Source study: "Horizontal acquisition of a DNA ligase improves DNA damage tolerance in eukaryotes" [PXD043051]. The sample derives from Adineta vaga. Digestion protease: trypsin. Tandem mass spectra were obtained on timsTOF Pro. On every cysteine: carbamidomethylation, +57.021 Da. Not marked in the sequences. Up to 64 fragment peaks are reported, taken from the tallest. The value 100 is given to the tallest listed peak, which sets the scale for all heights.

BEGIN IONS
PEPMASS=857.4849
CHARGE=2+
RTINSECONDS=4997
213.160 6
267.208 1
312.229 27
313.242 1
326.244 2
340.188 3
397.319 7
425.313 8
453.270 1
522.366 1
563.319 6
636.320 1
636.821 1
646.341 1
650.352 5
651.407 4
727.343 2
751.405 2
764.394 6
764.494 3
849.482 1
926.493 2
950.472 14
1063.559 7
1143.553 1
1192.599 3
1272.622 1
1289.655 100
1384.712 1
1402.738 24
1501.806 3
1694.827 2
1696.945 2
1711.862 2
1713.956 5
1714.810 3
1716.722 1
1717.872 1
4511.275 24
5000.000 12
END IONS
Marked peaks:
y(5)	563.319
y(6)	650.352
y(7)	764.394
y(8)	950.472
y(9)	1063.559
y(10)	1192.599
y(11)	1289.655
y(12)	1402.738
y(13)	1501.806
y(13) 2+	751.405
b(2)	213.160
b(3)	312.229
b(4)	425.313
b(5)	522.366
b(6)	651.407
b(7)	764.494
y(11)-NH3	1272.622
y(11)-H2O 2+	636.320
y(11)-NH3 2+	636.821
a(4)	397.319
prec	1713.956
internal-LPE	340.188
internal-LPEI	453.270
internal-PEIWNS	727.343
Candidate: LVVLPEIWNSPYGVK
Confidence in the match: 99%
Modified residues: none; Theoretical neutral mass: 1712.9501 Da; Error: +3.0 ppm; Intensity explained: 81%; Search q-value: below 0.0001; Source protein: omega-amidase (XAT740_LOCUS6085, A0A813WZJ0); Location: 39-53; Measured neutral mass: 1712.955 Da; Residues whose order the peaks leave open: L1-V2, P11-K15